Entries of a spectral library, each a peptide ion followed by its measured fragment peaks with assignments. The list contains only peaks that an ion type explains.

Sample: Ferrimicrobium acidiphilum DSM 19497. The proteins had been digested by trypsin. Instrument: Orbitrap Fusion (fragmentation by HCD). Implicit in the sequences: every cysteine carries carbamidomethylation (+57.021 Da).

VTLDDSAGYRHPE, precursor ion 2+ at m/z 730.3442
245.113:55 (y2)
516.234:25 (y9^2)
630.289:37 (y11^2)
680.809:46 (y12^2)
721.338:35 (parent-18^2)
721.831:29 (parent-17^2)
758.355:29 (y6)
916.432:27 (y8)
1031.455:21 (y9)
1146.473:44 (y10)
1215.574:100 (b11)
1259.561:31 (y11)
Estimated confidence: confident, 99%